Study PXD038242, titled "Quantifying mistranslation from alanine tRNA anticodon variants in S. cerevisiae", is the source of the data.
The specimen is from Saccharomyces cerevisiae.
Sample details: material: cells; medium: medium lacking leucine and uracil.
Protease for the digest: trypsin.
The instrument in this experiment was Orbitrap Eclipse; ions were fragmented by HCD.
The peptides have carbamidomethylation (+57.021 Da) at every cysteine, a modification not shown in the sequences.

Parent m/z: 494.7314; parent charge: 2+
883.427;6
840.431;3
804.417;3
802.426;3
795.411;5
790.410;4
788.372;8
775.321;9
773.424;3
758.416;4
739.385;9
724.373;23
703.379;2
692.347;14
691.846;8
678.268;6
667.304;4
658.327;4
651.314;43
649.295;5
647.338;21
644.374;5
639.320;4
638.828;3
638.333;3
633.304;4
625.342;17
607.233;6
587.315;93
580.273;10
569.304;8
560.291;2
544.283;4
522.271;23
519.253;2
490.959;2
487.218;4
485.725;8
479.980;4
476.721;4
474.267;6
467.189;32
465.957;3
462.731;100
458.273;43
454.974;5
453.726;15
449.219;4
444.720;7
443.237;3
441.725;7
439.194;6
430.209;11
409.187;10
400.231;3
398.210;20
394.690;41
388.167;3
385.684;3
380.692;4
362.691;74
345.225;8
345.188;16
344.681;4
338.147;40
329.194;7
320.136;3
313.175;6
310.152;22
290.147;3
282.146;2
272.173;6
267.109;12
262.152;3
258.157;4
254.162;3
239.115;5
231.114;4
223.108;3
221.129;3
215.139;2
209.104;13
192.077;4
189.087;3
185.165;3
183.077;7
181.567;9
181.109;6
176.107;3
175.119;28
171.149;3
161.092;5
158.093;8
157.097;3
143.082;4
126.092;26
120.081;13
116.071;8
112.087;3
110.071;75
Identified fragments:
175.119	y1 +R
409.187	y3 +SM(ox)
522.271	y4 +L
651.314	y5 +E
788.372	y6 +H
394.690	y6++
430.209	y7++ +A
338.147	b3 +(ac)-SAH
467.189	b4 +E
580.273	b5 +L
667.304	b6 +S
158.093	y1-NH3
258.157	y2-CH4SO
345.188	y3-CH4SO
458.273	y4-CH4SO
587.315	y5-CH4SO
633.304	y5-H2O
724.373	y6-CH4SO
362.691	y6-CH4SO++
385.684	y6-H2O++
795.411	y7-CH4SO
398.210	y7-CH4SO++
183.077	b2-H2O
320.136	b3-H2O
649.295	b6-H2O
310.152	a3
439.194	a4
462.731	precursor-CH4SO++
485.725	precursor-H2O++
110.071	Imm-H
112.087	Imm-R-NH3
Suggested sequence: (ac)-SAHELSM(ox)R (85%)
Modifications: acetylation on the N-terminus and oxidation on M7; Chemical formula: C39H65N13O15S; Calculated monoisotopic mass: 987.4444 Da; Mass error: +3.9 ppm; Share of listed intensity explained: 66%; Cleavages seen: 7 of 7; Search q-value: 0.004; Source protein: Pyruvate carboxylase 2 (PYC2, P32327); Position in protein: 38-45; Taxon: Saccharomyces cerevisiae; Precursor neutral mass: 987.448 Da; Order not shown by the fragments: none